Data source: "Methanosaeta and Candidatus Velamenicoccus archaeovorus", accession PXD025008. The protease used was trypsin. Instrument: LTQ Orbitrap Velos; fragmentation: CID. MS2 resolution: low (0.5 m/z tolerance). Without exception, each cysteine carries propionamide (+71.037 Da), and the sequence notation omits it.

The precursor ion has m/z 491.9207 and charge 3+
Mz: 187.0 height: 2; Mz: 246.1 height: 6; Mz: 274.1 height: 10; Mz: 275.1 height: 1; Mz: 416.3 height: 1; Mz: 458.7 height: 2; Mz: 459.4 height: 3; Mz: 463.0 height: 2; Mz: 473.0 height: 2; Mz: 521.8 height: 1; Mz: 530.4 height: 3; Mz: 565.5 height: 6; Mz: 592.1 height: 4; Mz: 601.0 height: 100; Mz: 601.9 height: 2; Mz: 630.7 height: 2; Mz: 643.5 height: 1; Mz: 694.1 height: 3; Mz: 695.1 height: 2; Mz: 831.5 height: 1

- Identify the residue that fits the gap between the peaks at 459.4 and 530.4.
  The separation is 71.0, consistent with alanine (A) at residue mass 71.0.

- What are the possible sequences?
  SWASHFDIAAIQK, 99%

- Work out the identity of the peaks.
  a2 246.1, b2 274.1, y4 459.4, y12+++ 463.0, y5 530.4, y10++ 565.5, y11++ 601.0, y6 643.5, y12++ 694.1, b7 831.5